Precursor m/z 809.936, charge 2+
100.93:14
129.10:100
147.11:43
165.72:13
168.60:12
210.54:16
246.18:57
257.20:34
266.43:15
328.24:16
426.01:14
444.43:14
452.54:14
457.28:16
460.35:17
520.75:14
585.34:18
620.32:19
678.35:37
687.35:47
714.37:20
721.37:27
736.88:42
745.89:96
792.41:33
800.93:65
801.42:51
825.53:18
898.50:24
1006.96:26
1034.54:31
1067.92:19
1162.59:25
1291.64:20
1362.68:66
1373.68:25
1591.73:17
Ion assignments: 129.10 -> y1-H2O, 745.89 -> y14(2+), 1362.68 -> y13, 800.93 -> precursor-H2O(2+), 246.18 -> y2, 801.42 -> precursor-NH3(2+), 687.35 -> b13(2+), 147.11 -> y1, 736.88 -> b14(2+), 678.35 -> b13-H2O(2+), 257.20 -> b2, 792.41 -> y8, 1034.54 -> y10, 721.37 -> y7, 1373.68 -> b13, 1162.59 -> y11, 898.50 -> b8, 714.37 -> b6, 1291.64 -> y12, 620.32 -> y6, 585.34 -> b5, 457.28 -> b4, 328.24 -> b3
Assignment: KKAEQELATSASEVK
Match probability: 99%
Not ruled out: nothing close
Matched intensity: 80%; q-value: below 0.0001; Protein: Uncharacterized protein (AXG93_3911s1130, A0A176W470); Protein's organism: Marchantia polymorpha; Precursor neutral mass: 1617.857 Da; Order not fixed by the main ion series: S10-E13

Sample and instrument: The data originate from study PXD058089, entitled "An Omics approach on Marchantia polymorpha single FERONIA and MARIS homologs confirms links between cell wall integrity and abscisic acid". The biological source of the sample is Marchantia polymorpha. The sample: run type: fraction series; material: thallus with rhizoids; pooled conditions: Tak-1, Tak-2, Mpfer-1, Mpmri-1; extract: strong cation exchange fractionation; fraction: SCX fraction 8. The proteins were cleaved with trypsin. Instrument: Q Exactive Plus (fragmentation by HCD).